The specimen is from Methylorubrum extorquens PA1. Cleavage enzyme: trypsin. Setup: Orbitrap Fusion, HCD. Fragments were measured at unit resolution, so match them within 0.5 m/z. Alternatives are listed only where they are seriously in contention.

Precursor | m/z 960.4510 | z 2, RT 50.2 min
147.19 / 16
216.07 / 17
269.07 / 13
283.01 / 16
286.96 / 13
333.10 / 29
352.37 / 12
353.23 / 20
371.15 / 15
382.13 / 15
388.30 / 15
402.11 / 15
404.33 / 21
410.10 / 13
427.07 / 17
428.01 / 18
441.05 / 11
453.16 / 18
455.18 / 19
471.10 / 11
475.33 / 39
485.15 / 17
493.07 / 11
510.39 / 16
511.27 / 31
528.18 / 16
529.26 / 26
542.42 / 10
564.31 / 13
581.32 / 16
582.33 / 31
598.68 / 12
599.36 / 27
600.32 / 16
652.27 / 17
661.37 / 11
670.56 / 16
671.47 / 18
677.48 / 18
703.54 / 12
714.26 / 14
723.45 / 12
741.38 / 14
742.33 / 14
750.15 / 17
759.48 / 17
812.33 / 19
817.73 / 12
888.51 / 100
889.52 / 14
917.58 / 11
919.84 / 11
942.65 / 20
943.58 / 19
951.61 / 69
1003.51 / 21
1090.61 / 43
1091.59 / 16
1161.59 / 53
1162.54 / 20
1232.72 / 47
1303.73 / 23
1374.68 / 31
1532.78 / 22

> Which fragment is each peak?
147.19 → y1 +K
333.10 → y2 +W
404.33 → y3 +A
475.33 → y4 +A
677.48 → y6 +AM
888.51 → y8 +PN
1003.51 → y9 +D
1090.61 → y10 +S
1161.59 → y11 +A
581.32 → y11 2+
1232.72 → y12 +A
1303.73 → y13 +A
1374.68 → y14 +A
1532.78 → y16 +GT
817.73 → y17 2+ +T
216.07 → b2 +QS
388.30 → b4 +AT
759.48 → b9
917.58 → b11 +AS
371.15 → b4-NH3
529.26 → b6-NH3
599.36 → b7-H2O
671.47 → b8-NH3
741.38 → b9-H2O
951.61 → precursor-H2O 2+
889.52 → y8 13C
1091.59 → y10 13C
1162.54 → y11 13C

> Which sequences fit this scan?
1. QSATGTAAAASDPNAMAAWK	99%